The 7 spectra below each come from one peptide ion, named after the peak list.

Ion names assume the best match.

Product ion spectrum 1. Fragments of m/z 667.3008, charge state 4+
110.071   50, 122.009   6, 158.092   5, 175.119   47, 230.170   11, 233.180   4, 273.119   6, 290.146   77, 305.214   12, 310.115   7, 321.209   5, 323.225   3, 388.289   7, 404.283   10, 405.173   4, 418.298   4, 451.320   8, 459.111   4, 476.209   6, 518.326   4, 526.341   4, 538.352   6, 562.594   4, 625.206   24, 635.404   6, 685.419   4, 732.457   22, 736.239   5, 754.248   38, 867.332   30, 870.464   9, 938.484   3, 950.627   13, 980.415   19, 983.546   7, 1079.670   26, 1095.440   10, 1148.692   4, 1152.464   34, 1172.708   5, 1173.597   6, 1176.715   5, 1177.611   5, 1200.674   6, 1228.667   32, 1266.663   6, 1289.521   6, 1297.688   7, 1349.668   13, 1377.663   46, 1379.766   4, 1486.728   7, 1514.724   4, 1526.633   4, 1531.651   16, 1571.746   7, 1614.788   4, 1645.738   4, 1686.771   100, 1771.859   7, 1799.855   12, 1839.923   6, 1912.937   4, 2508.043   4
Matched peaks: immonium H (110.071), y(1)-NH3 (158.092), y(1) (175.119), y(2)-NH3 (273.119), y(2) (290.146), cleaved tag (305.214), HGD internal (310.115), b(1) (404.283), y(3) (405.173), C[+45.9877]HGD internal (459.111), y(4) (476.209), b(2) (518.326), y(5) (625.206), y(6)-H2O (736.239), y(6) (754.248), y(7) (867.332), b(3) (950.627), y(8) (980.415), b(4) (1079.670), y(9) (1095.440), y(10) (1152.464), a(5) (1200.674), b(5) (1228.667), y(11) (1289.521), a(6) (1349.668), b(6) (1377.663), a(7) (1486.728), b(7) (1514.724), b(8) (1571.746), b(9) (1686.771), a(10) (1771.859), b(10) (1799.855), b(11) (1912.937)
Best match: [+304.2071]-VNK[+304.2071]EC[+45.9877]C[+45.9877]HGDLLEC[+45.9877]ADDR (confidence 90%)

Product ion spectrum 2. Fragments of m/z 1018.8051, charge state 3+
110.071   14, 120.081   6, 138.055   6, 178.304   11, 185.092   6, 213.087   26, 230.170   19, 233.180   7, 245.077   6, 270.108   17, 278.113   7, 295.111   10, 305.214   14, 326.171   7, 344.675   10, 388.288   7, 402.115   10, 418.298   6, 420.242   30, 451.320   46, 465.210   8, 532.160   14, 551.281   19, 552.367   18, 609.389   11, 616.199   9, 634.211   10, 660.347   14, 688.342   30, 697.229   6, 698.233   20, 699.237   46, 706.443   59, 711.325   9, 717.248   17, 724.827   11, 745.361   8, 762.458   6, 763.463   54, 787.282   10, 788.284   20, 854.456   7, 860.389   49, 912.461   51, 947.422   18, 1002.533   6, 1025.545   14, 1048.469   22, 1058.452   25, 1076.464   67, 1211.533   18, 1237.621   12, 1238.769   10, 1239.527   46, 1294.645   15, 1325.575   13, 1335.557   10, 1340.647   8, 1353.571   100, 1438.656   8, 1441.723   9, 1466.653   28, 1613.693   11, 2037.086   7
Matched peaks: immonium H (110.071), immonium F (120.081), PD-CO internal (185.092), PD internal (213.087), GPD internal (270.108), YN internal (278.113), M[+15.9949]F internal (295.111), cleaved tag (305.214), PDI internal (326.171), b(3)²⁺ (344.675), b(1) (420.242), y(1) (451.320), b(6)-H2O²⁺ (465.210), b(2) (551.281), y(2) (552.367), y(3) (609.389), a(3) (660.347), b(3) (688.342), y(4) (706.443), b(10)-H2O²⁺ (724.827), b(4) (745.361), y(5) (763.463), b(5) (860.389), y(6) (912.461), b(6) (947.422), y(7) (1025.545), a(7) (1048.469), b(7)-H2O (1058.452), b(7) (1076.464), a(8) (1211.533), y(9) (1237.621), b(8) (1239.527), y(10) (1294.645), a(9) (1325.575), b(9)-H2O (1335.557), b(9) (1353.571), a(10) (1438.656), y(11) (1441.723), b(10) (1466.653), b(11) (1613.693)
Best match: [+304.2071]-DMHGDSEYNIM[+15.9949]FGPDIC[+45.9877]GPGTK[+304.2071] (confidence 90%)

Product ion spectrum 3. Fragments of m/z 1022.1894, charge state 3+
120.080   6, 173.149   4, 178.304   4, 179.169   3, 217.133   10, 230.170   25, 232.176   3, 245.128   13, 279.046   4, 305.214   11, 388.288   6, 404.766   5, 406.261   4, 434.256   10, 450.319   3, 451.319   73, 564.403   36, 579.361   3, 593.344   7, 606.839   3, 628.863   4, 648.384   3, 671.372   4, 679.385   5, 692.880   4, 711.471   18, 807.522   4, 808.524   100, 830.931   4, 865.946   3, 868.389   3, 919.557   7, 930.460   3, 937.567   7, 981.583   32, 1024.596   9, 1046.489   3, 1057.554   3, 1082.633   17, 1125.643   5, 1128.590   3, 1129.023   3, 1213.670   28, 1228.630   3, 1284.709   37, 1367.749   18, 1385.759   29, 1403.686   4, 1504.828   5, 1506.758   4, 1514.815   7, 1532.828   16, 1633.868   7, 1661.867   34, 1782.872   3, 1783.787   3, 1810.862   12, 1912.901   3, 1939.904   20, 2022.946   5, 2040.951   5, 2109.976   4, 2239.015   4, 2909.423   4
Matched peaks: immonium F (120.080), PF-CO internal (217.133), PF internal (245.128), EC[+45.9877] internal (279.046), cleaved tag (305.214), y(4)²⁺ (404.766), a(1) (406.261), b(1) (434.256), y(1) (451.319), y(2) (564.403), y(3) (711.471), y(4) (808.524), y(5)-H2O (919.557), y(5) (937.567), b(3) (981.583), y(6) (1024.596), b(4) (1082.633), y(7) (1125.643), b(14)²⁺ (1129.023), b(5) (1213.670), b(6) (1284.709), b(7)-H2O (1367.749), b(7) (1385.759), y(9) (1403.686), a(8) (1504.828), b(8)-H2O (1514.815), b(8) (1532.828), a(9) (1633.868), b(9) (1661.867), a(10) (1782.872), b(10) (1810.862), b(11) (1939.904), b(12)-H2O (2022.946), b(12) (2040.951), b(13)-H2O (2109.976), b(14)-H2O (2239.015)
Best match: [+304.2071]-EK[+304.2071]DTMATFEC[+45.9877]ETSEPFIK[+304.2071] (confidence 90%)

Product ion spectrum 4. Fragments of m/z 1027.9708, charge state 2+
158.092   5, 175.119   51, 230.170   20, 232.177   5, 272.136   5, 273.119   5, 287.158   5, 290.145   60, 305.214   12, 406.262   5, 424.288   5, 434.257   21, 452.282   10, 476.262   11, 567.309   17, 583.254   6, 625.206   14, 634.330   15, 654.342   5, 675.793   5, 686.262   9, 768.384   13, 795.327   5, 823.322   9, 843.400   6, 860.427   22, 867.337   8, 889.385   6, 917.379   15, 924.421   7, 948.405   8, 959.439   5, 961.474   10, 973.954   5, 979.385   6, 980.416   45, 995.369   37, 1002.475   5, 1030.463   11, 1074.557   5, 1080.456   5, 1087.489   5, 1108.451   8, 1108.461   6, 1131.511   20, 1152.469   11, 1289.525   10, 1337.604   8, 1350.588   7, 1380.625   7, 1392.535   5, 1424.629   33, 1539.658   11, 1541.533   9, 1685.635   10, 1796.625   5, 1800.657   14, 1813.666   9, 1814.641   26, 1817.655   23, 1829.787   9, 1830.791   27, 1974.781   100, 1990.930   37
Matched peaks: y(1)-NH3 (158.092), y(1) (175.119), cleaved tag (305.214), a(1) (424.288), b(1) (452.282), y(4)-CH4SO (476.262), b(2) (567.309), b(3) (654.342), b(4) (768.384), y(8)-CH4SO (860.427), a(5) (889.385), b(5) (917.379), y(8) (924.421), y(9)-CH4SO (961.474), a(6) (1002.475), b(6) (1030.463), y(10)-CH4SO (1074.557), b(7) (1131.511), y(12)-CH4SO (1337.604), y(13)-CH4SO (1424.629), y(14)-CH4SO (1539.658)
Best match: [+304.2071]-FDSNC[+45.9877]ITPGTEFM[+15.9949]AR (confidence 90%)

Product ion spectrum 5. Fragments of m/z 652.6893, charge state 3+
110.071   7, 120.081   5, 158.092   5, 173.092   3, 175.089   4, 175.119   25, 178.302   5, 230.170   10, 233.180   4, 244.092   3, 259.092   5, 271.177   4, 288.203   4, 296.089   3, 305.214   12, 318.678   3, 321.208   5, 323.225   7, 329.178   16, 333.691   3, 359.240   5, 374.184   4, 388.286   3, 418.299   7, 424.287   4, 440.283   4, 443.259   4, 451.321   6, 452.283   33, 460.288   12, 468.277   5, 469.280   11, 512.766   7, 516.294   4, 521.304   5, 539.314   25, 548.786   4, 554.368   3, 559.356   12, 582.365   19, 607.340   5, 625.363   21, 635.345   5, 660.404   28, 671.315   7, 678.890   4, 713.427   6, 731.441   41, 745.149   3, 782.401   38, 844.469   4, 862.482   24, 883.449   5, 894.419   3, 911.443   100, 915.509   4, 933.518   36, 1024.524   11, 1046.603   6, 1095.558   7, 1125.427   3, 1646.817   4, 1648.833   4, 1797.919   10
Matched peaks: y(1)-NH3 (158.092), y(1) (175.119), y(2)-NH3 (271.177), y(2) (288.203), cleaved tag (305.214), y(3) (359.240), a(1) (440.283), y(4)-NH3 (443.259), y(4) (460.288), b(1) (468.277), y(5) (559.356), y(6) (660.404), y(7)-H2O (713.427), y(7) (731.441), y(8)-H2O (844.469), y(8) (862.482), y(9)-H2O (915.509), y(9) (933.518), y(10) (1046.603)
Best match: [TMTpro]-YSPEEIAMATVTALR (confidence 99%)

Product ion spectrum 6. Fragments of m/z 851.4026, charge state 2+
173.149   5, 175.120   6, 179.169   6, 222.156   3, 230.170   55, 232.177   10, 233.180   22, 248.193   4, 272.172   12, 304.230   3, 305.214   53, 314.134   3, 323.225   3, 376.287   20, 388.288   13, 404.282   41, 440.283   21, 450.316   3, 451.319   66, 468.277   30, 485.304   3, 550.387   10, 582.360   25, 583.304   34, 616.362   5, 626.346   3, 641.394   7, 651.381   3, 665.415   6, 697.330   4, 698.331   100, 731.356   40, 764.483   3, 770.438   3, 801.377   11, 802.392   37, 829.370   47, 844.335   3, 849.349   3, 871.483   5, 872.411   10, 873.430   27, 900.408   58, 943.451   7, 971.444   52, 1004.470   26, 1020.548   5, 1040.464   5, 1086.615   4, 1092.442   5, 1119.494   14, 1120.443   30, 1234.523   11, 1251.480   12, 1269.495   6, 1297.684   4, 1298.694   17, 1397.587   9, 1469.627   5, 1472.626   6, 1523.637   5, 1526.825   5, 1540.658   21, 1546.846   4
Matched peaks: cleaved tag (305.214), a(1) (440.283), y(1) (451.319), b(1) (468.277), y(2) (582.360), b(2) (583.304), b(3) (698.331), y(3) (731.356), a(4) (801.377), y(4) (802.392), b(4) (829.370), a(5) (872.411), y(5) (873.430), b(5) (900.408), a(6) (943.451), b(6) (971.444), y(6) (1004.470), a(7) (1092.442), y(7) (1119.494), b(7) (1120.443), y(8) (1234.523), b(8) (1251.480)
Best match: [+304.2071]-YDDMAAC[+45.9877]MK[+304.2071] (confidence 90%)

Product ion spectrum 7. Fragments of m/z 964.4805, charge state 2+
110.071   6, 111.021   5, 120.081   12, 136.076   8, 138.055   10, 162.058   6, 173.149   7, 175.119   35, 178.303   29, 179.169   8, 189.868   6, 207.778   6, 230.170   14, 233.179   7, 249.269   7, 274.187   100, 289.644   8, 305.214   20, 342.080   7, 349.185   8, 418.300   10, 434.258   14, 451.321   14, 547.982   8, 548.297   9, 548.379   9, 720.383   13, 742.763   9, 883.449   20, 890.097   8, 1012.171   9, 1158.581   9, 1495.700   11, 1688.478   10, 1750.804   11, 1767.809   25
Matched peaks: immonium F (120.081), immonium Y (136.076), y(1) (175.119), y(2) (274.187), cleaved tag (305.214), b(1) (434.258), b(2) (548.297), b(4) (720.383), b(5) (883.449), b(7) (1158.581)
Best match: [TMTpro]-ENTAYFQFFSDVR (confidence 95%)

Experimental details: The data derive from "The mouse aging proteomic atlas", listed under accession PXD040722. Sample: Mus musculus. Digestion was done with trypsin. Run on Orbitrap Fusion Lumos.